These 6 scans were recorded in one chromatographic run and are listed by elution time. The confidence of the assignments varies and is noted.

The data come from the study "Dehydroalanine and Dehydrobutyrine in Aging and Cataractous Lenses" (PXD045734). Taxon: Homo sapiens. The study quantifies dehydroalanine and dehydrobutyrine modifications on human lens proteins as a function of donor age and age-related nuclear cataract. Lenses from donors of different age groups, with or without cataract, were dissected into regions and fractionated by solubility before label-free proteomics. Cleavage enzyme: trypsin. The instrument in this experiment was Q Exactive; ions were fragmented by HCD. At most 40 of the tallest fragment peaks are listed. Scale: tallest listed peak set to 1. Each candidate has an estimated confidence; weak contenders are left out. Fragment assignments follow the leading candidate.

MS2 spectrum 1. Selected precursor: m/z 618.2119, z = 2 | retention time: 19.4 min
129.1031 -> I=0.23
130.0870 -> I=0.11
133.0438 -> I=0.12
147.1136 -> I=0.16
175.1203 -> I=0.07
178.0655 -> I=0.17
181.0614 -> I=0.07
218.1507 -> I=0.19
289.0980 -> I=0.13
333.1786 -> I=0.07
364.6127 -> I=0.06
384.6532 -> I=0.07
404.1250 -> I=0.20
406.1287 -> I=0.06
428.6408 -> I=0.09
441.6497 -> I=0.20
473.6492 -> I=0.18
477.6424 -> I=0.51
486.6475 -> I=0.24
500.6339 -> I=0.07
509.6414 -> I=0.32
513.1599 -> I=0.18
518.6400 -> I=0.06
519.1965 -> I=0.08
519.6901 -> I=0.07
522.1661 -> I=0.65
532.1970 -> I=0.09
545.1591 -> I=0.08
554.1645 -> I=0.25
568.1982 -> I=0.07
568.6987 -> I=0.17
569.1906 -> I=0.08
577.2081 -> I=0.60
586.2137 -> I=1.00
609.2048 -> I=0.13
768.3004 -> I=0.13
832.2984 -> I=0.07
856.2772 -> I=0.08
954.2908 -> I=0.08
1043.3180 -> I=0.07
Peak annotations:
y(1)-H2O: 129.1031
y(1)-NH3: 130.0870
a(1): 133.0438
y(1): 147.1136
y(2): 218.1507
b(2): 289.0980
b(3): 404.1250
parent-CH4SO^2+: 586.2137
parent-H2O^2+: 609.2048
y(7)-CH4SO: 768.3004
y(7): 832.2984
Leading candidate: C[Carbamidomethyl]QDWGAM[Oxidation]DAK and a calcium ion in place of two protons (+37.947 Da), position not fixed by the fragments
Posterior probability: 0.35

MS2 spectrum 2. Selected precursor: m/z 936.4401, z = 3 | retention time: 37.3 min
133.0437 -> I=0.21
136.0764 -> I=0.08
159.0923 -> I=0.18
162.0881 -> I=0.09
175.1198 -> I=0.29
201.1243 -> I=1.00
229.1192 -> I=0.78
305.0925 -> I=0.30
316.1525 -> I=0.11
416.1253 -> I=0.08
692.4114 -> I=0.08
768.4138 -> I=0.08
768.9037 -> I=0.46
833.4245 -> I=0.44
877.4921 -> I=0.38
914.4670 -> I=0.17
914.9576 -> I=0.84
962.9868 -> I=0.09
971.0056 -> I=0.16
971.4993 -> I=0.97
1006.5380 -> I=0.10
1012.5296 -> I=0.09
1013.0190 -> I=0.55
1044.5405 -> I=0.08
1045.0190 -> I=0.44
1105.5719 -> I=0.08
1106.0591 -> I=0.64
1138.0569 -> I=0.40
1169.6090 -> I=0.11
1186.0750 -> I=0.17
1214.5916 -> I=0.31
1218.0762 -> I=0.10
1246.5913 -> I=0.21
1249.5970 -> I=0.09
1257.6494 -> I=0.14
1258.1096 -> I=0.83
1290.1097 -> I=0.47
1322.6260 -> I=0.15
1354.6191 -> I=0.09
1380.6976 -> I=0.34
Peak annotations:
C(cam) immonium: 133.0437
Y immonium: 136.0764
W immonium: 159.0923
y(1): 175.1198
a(2): 201.1243
b(2): 229.1192
internal SGC[Carbamidomethyl]: 305.0925
b(3): 316.1525
y(5): 692.4114
y(12)^2+: 768.9037
y(13)^2+: 833.4245
y(7): 877.4921
y(14)^2+: 914.9576
y(15)-NH3^2+: 962.9868
y(15)^2+: 971.4993
y(8): 1006.5380
y(16)-CH4SO^2+: 1013.0190
y(16)^2+: 1045.0190
y(17)-CH4SO^2+: 1106.0591
y(17)^2+: 1138.0569
y(9): 1169.6090
y(18)-CH4SO^2+: 1186.0750
y(19)-CH4SO^2+: 1214.5916
y(18)^2+: 1218.0762
y(19)^2+: 1246.5913
y(20)-CH4SO^2+: 1258.1096
y(20)^2+: 1290.1097
y(21)-CH4SO^2+: 1322.6260
y(21)^2+: 1354.6191
y(11): 1380.6976
Leading candidate: VESGC[Carbamidomethyl]WM[Oxidation]LYERPNYQ[Deamidated]GQQYLLR
Posterior probability: 0.95
Chemical formula: C124H183N33O38S2 | Order not fixed by the main ion series: P12-N13, G16-Q17, Q18-L21

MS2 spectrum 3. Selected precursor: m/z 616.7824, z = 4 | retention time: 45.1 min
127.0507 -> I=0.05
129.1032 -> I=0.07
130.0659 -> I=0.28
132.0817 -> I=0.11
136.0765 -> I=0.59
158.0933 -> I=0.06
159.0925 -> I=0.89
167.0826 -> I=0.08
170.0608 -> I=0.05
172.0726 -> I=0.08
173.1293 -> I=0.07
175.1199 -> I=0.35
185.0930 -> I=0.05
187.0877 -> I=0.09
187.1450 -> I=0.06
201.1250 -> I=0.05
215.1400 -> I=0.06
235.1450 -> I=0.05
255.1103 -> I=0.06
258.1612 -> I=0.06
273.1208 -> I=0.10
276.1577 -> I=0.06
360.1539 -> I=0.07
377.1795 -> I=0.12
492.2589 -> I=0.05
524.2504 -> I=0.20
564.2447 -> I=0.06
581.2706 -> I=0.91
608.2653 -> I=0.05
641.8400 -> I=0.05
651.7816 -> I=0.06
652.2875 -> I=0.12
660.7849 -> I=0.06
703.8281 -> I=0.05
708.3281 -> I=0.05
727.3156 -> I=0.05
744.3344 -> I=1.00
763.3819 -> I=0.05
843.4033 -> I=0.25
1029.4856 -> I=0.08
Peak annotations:
Y immonium: 136.0765
y(1)-NH3: 158.0933
W immonium: 159.0925
internal PS-H2O: 167.0826
b(2): 172.0726
internal SL-CO: 173.1293
y(1): 175.1199
internal PS: 185.0930
internal TI-CO: 187.1450
internal SL: 201.1250
internal TI: 215.1400
b(3)-H2O: 255.1103
b(3): 273.1208
y(3)-NH3: 360.1539
y(3): 377.1795
y(4): 524.2504
y(5)-NH3: 564.2447
y(5): 581.2706
b(6): 652.2875
y(6): 744.3344
y(7): 843.4033
y(8): 1029.4856
Leading candidate: GNTIEIQGDDAPSLWVYGFSDR with an aluminium ion in place of three protons (+23.958 Da); the site is not settled
Posterior probability: 0.40

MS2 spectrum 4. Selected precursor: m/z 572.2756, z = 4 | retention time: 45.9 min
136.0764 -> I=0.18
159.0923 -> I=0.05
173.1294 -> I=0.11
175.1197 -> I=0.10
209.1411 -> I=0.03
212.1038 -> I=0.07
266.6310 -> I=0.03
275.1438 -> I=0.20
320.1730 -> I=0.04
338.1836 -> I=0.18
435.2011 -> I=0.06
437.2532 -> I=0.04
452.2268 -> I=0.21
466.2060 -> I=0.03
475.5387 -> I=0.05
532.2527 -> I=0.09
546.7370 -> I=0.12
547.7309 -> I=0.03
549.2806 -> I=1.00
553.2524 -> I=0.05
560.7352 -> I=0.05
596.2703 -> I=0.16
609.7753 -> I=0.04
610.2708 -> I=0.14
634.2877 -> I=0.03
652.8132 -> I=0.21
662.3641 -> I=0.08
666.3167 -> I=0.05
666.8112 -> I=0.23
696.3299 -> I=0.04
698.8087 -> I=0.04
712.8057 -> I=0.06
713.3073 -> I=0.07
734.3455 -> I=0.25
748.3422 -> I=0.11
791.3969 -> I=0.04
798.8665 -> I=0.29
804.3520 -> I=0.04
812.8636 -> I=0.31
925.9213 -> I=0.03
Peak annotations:
Y immonium: 136.0764
W immonium: 159.0923
a(2): 173.1294
y(1): 175.1197
internal PN: 212.1038
y(4)-NH3^2+: 266.6310
y(4)^2+: 275.1438
b(3)-H2O: 320.1730
b(3): 338.1836
y(3)-NH3: 435.2011
b(4): 437.2532
y(3): 452.2268
y(4)-NH3: 532.2527
y(4): 549.2806
b(9)^2+: 560.7352
b(10)^2+: 610.2708
y(5): 662.3641
b(11)^2+: 666.8112
b(12)^2+: 748.3422
b(13)^2+: 812.8636
Leading candidate: SLHVLEGC[Carbamidomethyl]WVLYELPNYR and a calcium ion in place of two protons (+37.947 Da), position not fixed by the fragments
Posterior probability: 0.90

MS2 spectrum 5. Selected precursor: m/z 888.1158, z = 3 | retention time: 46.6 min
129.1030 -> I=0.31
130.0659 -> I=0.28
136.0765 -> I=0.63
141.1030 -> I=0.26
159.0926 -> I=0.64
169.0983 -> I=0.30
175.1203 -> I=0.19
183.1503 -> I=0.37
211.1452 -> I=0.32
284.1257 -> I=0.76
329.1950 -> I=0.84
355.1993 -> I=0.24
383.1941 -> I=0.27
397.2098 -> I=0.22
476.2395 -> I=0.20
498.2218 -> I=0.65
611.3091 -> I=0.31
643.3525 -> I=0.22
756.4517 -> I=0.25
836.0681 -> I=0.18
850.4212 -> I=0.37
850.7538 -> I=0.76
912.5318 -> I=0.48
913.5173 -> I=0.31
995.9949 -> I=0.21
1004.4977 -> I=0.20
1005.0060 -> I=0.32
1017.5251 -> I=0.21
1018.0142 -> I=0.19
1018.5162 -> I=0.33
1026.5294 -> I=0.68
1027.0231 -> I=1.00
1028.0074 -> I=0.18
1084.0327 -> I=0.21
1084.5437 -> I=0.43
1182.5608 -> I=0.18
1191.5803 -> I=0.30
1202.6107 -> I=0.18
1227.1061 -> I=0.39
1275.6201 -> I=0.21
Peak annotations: -
Leading candidate: unassigned

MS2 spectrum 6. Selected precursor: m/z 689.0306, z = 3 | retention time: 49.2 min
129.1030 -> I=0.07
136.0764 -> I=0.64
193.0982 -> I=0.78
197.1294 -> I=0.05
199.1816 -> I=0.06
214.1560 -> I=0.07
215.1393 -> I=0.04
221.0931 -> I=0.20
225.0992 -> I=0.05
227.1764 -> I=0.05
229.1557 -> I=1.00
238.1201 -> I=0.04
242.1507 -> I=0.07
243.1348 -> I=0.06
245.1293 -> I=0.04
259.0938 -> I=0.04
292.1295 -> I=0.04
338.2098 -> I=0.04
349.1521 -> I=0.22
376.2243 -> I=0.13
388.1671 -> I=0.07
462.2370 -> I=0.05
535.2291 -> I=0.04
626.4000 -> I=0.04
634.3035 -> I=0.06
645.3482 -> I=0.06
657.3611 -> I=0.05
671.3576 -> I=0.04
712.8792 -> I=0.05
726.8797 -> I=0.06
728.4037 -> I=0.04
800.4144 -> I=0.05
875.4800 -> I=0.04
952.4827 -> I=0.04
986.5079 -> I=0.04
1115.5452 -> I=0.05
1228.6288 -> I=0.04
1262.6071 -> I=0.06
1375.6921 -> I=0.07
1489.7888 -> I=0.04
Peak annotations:
Y immonium: 136.0764
a(2): 193.0982
internal LL-CO: 199.1816
internal QL-CO: 214.1560
internal LE-CO: 215.1393
b(2): 221.0931
internal SH: 225.0992
internal LL: 227.1764
y(2): 229.1557
internal QL: 242.1507
internal LE: 243.1348
internal FP: 245.1293
internal EE: 259.0938
internal YQ: 292.1295
b(3): 349.1521
y(3): 376.2243
b(4): 462.2370
internal SHYF: 535.2291
Leading candidate: GYQLLEEEKIVSHYFPL
Posterior probability: 0.80